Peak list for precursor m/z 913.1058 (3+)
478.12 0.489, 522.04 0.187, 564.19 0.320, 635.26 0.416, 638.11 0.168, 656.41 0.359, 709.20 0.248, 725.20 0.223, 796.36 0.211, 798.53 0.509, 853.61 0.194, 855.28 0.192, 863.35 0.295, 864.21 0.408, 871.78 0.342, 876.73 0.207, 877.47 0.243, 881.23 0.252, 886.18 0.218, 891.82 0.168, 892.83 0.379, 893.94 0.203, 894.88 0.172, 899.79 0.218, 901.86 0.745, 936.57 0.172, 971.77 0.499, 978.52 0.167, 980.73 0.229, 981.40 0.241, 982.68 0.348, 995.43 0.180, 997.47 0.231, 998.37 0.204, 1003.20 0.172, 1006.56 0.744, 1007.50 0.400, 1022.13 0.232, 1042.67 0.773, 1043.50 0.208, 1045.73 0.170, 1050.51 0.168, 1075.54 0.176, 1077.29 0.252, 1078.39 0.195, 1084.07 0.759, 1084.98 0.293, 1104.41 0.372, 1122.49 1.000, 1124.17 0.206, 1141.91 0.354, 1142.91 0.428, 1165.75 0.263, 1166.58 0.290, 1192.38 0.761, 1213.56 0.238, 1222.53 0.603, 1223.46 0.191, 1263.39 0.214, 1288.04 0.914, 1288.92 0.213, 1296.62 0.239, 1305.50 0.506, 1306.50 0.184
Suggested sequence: FEALAAHDALVELSGAM(+15.99)NTAAC(+57.02)SLMK (0.70) or FEALAAHDALVELSGAMNTAAC(+57.02)SLM(+15.99)K (0.20)
Neutral mass: 2736.296 Da
Fragment matches under the best match:
  478.12 y(4)
  638.11 y(5)
  709.20 y(6)
  881.23 y(8)
  995.43 y(9)
  1213.56 y(11)
  864.21 y(25)^3+
  855.28 b(8)
  798.53 b(16)^2+
  871.78 b(17)^2+
  1050.51 b(21)^2+
  978.52 y(9)-NH3

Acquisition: Digested with trypsin. Fragmentation type: CID. Fragment tolerance: 0.5 m/z.